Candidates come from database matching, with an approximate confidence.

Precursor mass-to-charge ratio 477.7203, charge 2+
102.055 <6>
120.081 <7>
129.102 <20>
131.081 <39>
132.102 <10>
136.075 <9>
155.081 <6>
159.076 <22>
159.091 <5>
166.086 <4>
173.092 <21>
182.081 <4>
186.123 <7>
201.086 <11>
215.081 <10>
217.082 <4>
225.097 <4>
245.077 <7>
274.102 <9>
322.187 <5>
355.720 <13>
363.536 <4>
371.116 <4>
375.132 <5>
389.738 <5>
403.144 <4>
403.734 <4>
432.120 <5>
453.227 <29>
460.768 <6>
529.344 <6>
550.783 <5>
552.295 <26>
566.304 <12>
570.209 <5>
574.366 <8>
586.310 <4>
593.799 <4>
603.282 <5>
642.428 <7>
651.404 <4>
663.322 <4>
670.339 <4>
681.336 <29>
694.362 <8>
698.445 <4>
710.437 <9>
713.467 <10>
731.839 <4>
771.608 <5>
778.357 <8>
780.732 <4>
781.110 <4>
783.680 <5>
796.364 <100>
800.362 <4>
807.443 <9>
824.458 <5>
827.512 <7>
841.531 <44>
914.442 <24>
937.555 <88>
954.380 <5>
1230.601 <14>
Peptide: SADEVMRF, probability 99%
Mods: none
Elemental formula: C40H63N11O14S
Monoisotopic mass: 953.4277 Da
Mass error: -1.7 ppm
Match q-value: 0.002
Source protein: Heterogeneous nuclear ribonucleoprotein H2 (HNRNPH2, P55795)
Observed mass: 953.426 Da
Residues the ladder does not order: S1-A2
Assigned peaks:
102.06  immonium E
120.08  immonium F
131.08  a(2)
159.08  b(2)
166.09  y(1)
274.10  b(3)
322.19  y(2)
403.14  b(4)
453.23  y(3)
552.30  y(4)
663.32  y(5)-H2O
681.34  y(5)
778.36  y(6)-H2O
796.36  y(6)

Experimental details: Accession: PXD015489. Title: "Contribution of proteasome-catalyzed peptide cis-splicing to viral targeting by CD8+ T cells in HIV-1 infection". This sample is of Homo sapiens origin. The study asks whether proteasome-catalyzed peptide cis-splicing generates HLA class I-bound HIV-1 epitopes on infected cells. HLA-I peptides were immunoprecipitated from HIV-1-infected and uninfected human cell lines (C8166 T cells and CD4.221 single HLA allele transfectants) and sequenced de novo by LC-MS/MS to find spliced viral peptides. Sample details: strain: C8166; material: T cell line cells; treatment: HIV-1 IIIB infection; extract: HLA class I-bound peptides (W6/32 immunoprecipitation). The workflow contained no protease digestion step. Data acquired on Orbitrap Fusion Lumos.